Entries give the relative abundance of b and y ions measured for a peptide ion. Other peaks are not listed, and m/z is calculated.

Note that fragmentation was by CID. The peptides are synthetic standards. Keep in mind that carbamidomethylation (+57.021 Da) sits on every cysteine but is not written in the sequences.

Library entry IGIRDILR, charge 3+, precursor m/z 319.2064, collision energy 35
171.113 ... 3 b2+,
175.119 ... 1 y1+,
278.166 ... 2 b5++,
288.203 ... 3 y2+,
336.711 ... 3 y5++,
393.253 ... 26 y6++,
401.287 ... 1 y3+,
421.764 ... 100 y7++

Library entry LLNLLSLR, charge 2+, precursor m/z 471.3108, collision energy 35
175.119 ... 7 y1+,
227.175 ... 30 b2+,
288.203 ... 10 y2+,
341.218 ... 19 b3+,
358.227 ... 7 y6++,
375.235 ... 58 y3+,
414.769 ... 4 y7++,
454.302 ... 36 b4+,
488.319 ... 49 y4+,
567.386 ... 21 b5+,
601.403 ... 18 y5+,
654.419 ... 4 b6+,
715.446 ... 100 y6+,
767.503 ... 2 b7+,
828.530 ... 4 y7+

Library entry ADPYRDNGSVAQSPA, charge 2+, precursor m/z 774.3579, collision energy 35
274.140 ... 10 y3+,
402.198 ... 2 y4+,
473.235 ... 7 y5+,
572.304 ... 3 y6+,
573.762 ... 2 b11++,
603.289 ... 3 b5+,
637.792 ... 6 b12++,
659.336 ... 2 y7+,
681.308 ... 100 b13++,
716.357 ... 3 y8+,
718.315 ... 2 b6+,
729.834 ... 6 b14++,
738.839 ... 2 y14++,
830.400 ... 2 y9+,
832.358 ... 4 b7+,
889.380 ... 5 b8+,
945.427 ... 2 y10+,
976.412 ... 6 b9+,
1075.480 ... 31 b10+,
1101.528 ... 2 y11+,
1146.517 ... 14 b11+,
1274.576 ... 29 b12+,
1361.644 ... 39 y13+

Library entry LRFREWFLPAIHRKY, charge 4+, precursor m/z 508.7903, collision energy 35
302.172 ... 14 y4++,
351.706 ... 7 b5++,
358.714 ... 7 y5++,
442.759 ... 7 y7++,
466.277 ... 11 y3+,
518.280 ... 18 b7++,
574.822 ... 57 b8++,
588.323 ... 4 y13+++,
603.336 ... 39 y4+,
617.693 ... 21 b14+++,
658.867 ... 100 b10++,
715.409 ... 29 b11++,
716.420 ... 14 y5+